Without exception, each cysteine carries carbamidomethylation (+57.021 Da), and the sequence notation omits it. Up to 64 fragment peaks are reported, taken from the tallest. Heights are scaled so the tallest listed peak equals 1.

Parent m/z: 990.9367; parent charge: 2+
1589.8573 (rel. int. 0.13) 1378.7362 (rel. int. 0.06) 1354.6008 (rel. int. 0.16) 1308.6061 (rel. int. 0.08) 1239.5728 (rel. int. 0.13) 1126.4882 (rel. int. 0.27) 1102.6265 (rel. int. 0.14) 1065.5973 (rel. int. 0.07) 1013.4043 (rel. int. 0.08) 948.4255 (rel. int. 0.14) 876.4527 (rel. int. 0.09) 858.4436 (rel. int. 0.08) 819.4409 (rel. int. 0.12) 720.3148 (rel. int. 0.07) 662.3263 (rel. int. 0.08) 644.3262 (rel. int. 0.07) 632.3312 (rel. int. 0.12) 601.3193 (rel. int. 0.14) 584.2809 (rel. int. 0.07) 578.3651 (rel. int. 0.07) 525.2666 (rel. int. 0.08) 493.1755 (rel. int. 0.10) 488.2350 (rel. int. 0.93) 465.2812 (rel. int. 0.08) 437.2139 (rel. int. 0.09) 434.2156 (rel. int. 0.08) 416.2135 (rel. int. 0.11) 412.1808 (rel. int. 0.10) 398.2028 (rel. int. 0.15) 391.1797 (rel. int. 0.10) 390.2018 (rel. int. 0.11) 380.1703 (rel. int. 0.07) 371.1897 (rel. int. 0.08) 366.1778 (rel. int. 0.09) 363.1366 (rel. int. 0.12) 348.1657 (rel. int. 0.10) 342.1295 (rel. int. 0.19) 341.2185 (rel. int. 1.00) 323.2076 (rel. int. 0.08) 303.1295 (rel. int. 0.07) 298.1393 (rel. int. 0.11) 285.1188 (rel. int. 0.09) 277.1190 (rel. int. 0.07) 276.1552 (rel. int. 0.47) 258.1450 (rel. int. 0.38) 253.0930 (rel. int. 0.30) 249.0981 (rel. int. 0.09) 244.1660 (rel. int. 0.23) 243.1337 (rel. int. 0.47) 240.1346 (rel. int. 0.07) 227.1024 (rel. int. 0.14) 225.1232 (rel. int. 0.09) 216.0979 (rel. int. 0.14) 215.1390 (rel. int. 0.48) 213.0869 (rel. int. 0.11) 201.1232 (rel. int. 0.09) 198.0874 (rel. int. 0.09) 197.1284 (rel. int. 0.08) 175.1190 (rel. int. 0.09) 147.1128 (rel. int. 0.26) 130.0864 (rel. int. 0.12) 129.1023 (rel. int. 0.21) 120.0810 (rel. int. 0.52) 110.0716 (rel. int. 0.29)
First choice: QSFM(+15.99)YAW(+3.99)VLDETGEER (confidence 0.30) or DEPMDTSDIKEETVDEK (confidence 0.15) or something else (confidence 0.55)
Different peptides fit this precursor.
Neutral mass: 1979.859 Da
What each peak is (first sequence):
1589.8573 (rel. int. 0.13)[n/a] 1378.7362 (rel. int. 0.06)[n/a] 1354.6008 (rel. int. 0.16)[n/a] 1308.6061 (rel. int. 0.08)[y11] 1239.5728 (rel. int. 0.13)[n/a] 1126.4882 (rel. int. 0.27)[n/a] 1102.6265 (rel. int. 0.14)[n/a] 1065.5973 (rel. int. 0.07)[n/a] 1013.4043 (rel. int. 0.08)[n/a] 948.4255 (rel. int. 0.14)[y8] 876.4527 (rel. int. 0.09)[n/a] 858.4436 (rel. int. 0.08)[n/a] 819.4409 (rel. int. 0.12)[n/a] 720.3148 (rel. int. 0.07)[y6] 662.3263 (rel. int. 0.08)[n/a] 644.3262 (rel. int. 0.07)[n/a] 632.3312 (rel. int. 0.12)[n/a] 601.3193 (rel. int. 0.14)[n/a] 584.2809 (rel. int. 0.07)[n/a] 578.3651 (rel. int. 0.07)[n/a] 525.2666 (rel. int. 0.08)[n/a] 493.1755 (rel. int. 0.10)[b4-NH3] 488.2350 (rel. int. 0.93)[n/a] 465.2812 (rel. int. 0.08)[n/a] 437.2139 (rel. int. 0.09)[n/a] 434.2156 (rel. int. 0.08)[n/a] 416.2135 (rel. int. 0.11)[n/a] 412.1808 (rel. int. 0.10)[n/a] 398.2028 (rel. int. 0.15)[n/a] 391.1797 (rel. int. 0.10)[n/a] 390.2018 (rel. int. 0.11)[n/a] 380.1703 (rel. int. 0.07)[n/a] 371.1897 (rel. int. 0.08)[n/a] 366.1778 (rel. int. 0.09)[n/a] 363.1366 (rel. int. 0.12)[n/a] 348.1657 (rel. int. 0.10)[n/a] 342.1295 (rel. int. 0.19)[n/a] 341.2185 (rel. int. 1.00)[n/a] 323.2076 (rel. int. 0.08)[n/a] 303.1295 (rel. int. 0.07)[n/a] 298.1393 (rel. int. 0.11)[n/a] 285.1188 (rel. int. 0.09)[n/a] 277.1190 (rel. int. 0.07)[n/a] 276.1552 (rel. int. 0.47)[n/a] 258.1450 (rel. int. 0.38)[n/a] 253.0930 (rel. int. 0.30)[n/a] 249.0981 (rel. int. 0.09)[n/a] 244.1660 (rel. int. 0.23)[n/a] 243.1337 (rel. int. 0.47)[n/a] 240.1346 (rel. int. 0.07)[n/a] 227.1024 (rel. int. 0.14)[n/a] 225.1232 (rel. int. 0.09)[n/a] 216.0979 (rel. int. 0.14)[b2] 215.1390 (rel. int. 0.48)[n/a] 213.0869 (rel. int. 0.11)[n/a] 201.1232 (rel. int. 0.09)[n/a] 198.0874 (rel. int. 0.09)[b2-H2O] 197.1284 (rel. int. 0.08)[n/a] 175.1190 (rel. int. 0.09)[y1] 147.1128 (rel. int. 0.26)[n/a] 130.0864 (rel. int. 0.12)[n/a] 129.1023 (rel. int. 0.21)[n/a] 120.0810 (rel. int. 0.52)[Imm-F] 110.0716 (rel. int. 0.29)[n/a]

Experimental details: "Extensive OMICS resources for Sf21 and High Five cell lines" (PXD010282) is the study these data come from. The study covers Spodoptera frugiperda and Trichoplusia ni. Recorded for this sample: strain: Sf21; material: cells; extract: tryptic peptides, high pH reversed-phase prefractionated; method: MaxQuant Andromeda peak list, HCD FTMS. The enzyme used for digestion was trypsin. Note that fragments of known charge are reported as if singly charged.